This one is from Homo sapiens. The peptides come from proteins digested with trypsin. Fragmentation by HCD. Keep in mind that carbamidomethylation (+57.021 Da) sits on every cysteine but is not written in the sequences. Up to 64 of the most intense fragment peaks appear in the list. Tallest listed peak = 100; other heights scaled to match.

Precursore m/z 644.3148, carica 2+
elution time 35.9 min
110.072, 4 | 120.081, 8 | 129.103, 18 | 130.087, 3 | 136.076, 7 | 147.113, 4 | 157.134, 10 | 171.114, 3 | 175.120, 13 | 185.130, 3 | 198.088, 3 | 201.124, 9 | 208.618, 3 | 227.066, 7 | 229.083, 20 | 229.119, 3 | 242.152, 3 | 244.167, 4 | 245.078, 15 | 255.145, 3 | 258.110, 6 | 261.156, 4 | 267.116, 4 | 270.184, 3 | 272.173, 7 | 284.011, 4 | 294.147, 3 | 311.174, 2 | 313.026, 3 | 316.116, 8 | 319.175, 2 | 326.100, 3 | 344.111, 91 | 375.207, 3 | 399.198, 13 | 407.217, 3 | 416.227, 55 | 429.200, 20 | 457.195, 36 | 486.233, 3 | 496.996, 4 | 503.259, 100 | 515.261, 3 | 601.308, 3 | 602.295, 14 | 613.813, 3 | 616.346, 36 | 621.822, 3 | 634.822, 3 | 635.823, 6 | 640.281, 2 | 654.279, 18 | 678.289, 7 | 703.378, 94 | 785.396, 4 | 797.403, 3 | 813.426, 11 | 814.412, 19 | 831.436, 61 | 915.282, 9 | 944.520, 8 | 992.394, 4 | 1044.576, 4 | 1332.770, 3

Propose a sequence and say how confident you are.
[Acetyl]-GEDLQSISPGSR
Posterior probability: 0.99

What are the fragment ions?
503.259: y5 | 703.378: y7 | 344.111: b3 | 831.436: y8 | 416.227: y4 | 457.195: b4 | 616.346: y6 | 229.083: b2 | 429.200: a4 | 814.412: y8-NH3 | 654.279: b6-H2O | 245.078: internal-ED | 175.120: y1 | 399.198: y4-NH3 | 813.426: y8-H2O | 201.124: internal-SI | 316.116: a3 | 944.520: y9 | 227.066: internal-ED-H2O | 407.217: y8-H2O++ | 229.119: internal-DL | 486.233: y5-NH3 | 326.100: b3-H2O | 242.152: internal-LQ | 319.175: y3

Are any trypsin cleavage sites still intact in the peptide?
It has none.

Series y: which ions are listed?
y1, y3, y4, y5, y6, y7, y8 and y9.

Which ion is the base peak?
For m/z 503.259, the assignment is y5: the last 5 residues (SPGSR), charge 1+.